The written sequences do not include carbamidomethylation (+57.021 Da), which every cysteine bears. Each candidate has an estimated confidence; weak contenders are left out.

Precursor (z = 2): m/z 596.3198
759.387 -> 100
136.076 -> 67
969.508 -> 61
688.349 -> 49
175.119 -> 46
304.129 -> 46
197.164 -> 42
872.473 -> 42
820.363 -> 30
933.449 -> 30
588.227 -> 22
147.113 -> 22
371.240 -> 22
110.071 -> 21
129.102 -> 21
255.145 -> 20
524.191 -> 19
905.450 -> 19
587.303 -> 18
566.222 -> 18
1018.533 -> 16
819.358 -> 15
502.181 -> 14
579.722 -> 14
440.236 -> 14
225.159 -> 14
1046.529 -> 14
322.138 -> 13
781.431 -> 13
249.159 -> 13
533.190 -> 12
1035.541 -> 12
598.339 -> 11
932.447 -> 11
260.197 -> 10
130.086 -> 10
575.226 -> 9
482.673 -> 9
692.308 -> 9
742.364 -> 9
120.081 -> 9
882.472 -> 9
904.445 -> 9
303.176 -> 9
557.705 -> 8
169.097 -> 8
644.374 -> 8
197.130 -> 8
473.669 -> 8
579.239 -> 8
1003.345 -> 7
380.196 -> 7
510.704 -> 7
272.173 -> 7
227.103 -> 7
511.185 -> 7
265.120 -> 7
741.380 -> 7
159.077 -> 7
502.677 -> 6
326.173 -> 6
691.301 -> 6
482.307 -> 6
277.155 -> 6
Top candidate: FREEEQLLK
Confidence: 0.90
Alternative assignments: none
Elemental formula: C53H86N14O17 | Calculated mass: 1190.6295 Da | Intensity explained: 9% | Backbone bonds with an ion: 4 of 8 | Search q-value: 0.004 | Source protein: Trichohyalin (TCHH, A0A3Q1LZM5) | Protein positions: 726-734 | Protein's organism: Bos taurus | Measured neutral mass: 1190.625 Da
Peak annotations: y1 = 147.113, y1-H2O = 129.102, b6 = 819.358, b7 = 932.447, y2 = 260.197, y1-NH3 = 130.086, imm(F) = 120.081, b5 = 691.301
Likely also present: GTYLATFHQR, 2+, precursor 597.30. Ions: b2 = 159.077, y1 = 175.119, y2 = 303.176, b3 = 322.138, y3 = 440.236, y4 = 587.303, y5 = 688.349, y6 = 759.387, y7 = 872.473, y8 = 1035.541

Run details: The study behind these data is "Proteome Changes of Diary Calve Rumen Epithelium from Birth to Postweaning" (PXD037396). This one is from Bos taurus. Conditions of this sample: strain: Holstein; material: rumen epithelium. The peptides come from proteins digested with trypsin. Which instrument and fragmentation? Q Exactive HF and HCD.